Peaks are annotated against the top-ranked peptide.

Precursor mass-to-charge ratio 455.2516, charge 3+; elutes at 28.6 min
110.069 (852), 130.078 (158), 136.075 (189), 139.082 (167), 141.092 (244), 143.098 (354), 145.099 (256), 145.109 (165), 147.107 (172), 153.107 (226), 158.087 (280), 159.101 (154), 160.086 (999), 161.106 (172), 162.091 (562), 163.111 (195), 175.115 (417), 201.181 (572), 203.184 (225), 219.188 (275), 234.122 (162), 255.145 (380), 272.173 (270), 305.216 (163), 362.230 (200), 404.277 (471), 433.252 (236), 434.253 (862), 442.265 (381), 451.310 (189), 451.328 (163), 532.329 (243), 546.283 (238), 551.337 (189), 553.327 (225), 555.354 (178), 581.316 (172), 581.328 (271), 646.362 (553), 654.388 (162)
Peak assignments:
272.173	y2 +PR
532.329	y4 +FI
646.362	y5 +N
434.253	b1 +(itraq8)-E
581.328	b2 +F
255.145	y2-NH3
553.327	a2
110.069	imm H
305.216	intact tag
Proposed peptides: {"(itraq8)-EFHNFIPR": "98%"}
PTMs: an iTRAQ 8-plex tag on the N-terminus | Elemental formula: C57[13C]7H94N17[15N]O15 | Calculated mass: 1362.7351 Da | Mass error: -1.6 ppm | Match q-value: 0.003 | Protein: Transmembrane protein 135 (Tmem135, Q9CYV5) | Precursor neutral mass: 1362.733 Da

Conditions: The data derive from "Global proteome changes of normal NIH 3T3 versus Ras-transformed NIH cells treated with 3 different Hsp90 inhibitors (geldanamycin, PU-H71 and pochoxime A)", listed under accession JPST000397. Organism(s): Mus musculus. Sample conditions: material: cultured fibroblast cells; time: 24 h treatment; medium: DMEM with 10% fetal bovine serum; mixed in run: normal NIH-3T3 and Ras-transformed NIH-3T3 cells treated with vehicle (DMSO), geldanamycin, PU-H71 or pochoxime A. Digestion was done with trypsin. Spectra were acquired on TripleTOF 5600.